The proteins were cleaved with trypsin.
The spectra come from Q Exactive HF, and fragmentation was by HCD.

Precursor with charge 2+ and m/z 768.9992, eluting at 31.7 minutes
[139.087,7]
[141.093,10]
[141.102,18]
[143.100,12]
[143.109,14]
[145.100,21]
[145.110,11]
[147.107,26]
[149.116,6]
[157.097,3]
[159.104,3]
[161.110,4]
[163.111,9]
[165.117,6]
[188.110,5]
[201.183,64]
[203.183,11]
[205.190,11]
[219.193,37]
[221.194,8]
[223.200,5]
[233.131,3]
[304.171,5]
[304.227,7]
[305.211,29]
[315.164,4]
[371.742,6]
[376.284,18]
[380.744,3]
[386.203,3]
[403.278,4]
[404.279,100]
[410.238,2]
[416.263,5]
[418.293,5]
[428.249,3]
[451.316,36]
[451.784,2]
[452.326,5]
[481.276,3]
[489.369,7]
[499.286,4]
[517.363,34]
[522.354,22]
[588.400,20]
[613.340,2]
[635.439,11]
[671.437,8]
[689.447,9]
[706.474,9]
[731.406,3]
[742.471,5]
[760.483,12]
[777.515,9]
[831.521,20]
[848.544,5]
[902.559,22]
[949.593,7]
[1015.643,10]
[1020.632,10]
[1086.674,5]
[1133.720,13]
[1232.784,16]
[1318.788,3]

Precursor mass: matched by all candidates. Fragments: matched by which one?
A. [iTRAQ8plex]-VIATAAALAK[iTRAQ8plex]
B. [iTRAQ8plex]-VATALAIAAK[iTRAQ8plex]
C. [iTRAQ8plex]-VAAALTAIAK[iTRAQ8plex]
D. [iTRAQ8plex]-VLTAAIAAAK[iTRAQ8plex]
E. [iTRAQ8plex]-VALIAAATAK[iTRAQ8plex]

A, that is, [iTRAQ8plex]-VIATAAALAK[iTRAQ8plex]. A count of matched b and y ions gives 18 for A, 10 for B, 10 for C, 12 for D and 8 for E.

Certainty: high, 99%
Annotation: 451.316 (y1), 522.354 (y2), 635.439 (y3), 706.474 (y4), 777.515 (y5), 848.544 (y6), 949.593 (y7), 1020.632 (y8), 1133.720 (y9), 404.279 (b1), 517.363 (b2), 588.400 (b3), 689.447 (b4), 760.483 (b5), 831.521 (b6), 902.559 (b7), 1015.643 (b8), 1086.674 (b9), 380.744 (y5-NH3++), 416.263 (y6-NH3++), 671.437 (b4-H2O), 742.471 (b5-H2O), 376.284 (a1), 489.369 (a2), 315.164 (int(ATAA)), 305.211 (tag ion)